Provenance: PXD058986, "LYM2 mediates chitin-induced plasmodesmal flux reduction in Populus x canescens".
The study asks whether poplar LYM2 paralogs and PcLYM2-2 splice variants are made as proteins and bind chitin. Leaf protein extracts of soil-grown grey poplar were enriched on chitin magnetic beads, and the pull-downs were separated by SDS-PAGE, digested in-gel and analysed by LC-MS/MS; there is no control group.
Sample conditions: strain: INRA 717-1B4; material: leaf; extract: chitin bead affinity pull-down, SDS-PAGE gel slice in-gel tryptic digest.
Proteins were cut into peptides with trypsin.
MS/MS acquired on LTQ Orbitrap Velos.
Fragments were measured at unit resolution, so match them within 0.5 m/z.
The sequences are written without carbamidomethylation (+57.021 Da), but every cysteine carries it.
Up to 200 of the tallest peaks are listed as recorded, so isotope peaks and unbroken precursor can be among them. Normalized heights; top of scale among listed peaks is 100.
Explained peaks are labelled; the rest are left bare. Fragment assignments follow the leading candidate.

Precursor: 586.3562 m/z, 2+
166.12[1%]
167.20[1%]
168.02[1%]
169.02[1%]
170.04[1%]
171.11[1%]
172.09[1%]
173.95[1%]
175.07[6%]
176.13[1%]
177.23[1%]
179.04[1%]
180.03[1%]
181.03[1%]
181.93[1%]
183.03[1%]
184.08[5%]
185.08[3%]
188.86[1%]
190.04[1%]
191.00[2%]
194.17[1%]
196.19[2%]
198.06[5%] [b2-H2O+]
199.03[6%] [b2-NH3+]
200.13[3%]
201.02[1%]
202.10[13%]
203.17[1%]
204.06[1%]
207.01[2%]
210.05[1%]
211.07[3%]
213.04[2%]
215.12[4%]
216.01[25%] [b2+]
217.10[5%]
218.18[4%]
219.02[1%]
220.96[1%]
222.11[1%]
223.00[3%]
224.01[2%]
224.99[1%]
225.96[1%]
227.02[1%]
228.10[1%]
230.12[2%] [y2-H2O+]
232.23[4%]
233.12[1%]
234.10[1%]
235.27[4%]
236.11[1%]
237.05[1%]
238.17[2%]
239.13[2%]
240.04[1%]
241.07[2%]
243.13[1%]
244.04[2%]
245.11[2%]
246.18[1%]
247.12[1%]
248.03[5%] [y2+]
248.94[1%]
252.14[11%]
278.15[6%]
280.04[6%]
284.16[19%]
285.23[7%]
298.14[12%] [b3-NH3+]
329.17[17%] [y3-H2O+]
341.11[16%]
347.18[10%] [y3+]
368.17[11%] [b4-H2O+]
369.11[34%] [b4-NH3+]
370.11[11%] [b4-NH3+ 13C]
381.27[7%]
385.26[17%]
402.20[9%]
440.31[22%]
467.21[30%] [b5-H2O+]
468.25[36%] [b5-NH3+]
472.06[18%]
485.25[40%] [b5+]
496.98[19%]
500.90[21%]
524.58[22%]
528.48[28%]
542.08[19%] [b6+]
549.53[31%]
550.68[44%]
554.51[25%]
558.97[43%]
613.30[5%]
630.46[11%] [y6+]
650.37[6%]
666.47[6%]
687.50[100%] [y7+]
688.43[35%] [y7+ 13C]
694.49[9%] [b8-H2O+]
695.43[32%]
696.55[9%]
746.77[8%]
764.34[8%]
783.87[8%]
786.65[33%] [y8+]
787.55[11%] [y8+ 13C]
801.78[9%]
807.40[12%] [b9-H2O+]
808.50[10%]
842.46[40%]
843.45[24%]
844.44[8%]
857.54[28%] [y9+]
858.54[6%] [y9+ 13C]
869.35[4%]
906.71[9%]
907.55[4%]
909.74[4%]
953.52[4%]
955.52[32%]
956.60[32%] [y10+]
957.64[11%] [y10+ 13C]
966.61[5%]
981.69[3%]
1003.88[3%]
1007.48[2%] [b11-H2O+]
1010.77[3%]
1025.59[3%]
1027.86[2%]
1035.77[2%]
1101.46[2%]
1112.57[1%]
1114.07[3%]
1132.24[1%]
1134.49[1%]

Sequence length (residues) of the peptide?
12 residues.

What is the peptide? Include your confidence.
QSVAVGAVIVTK, probability 99%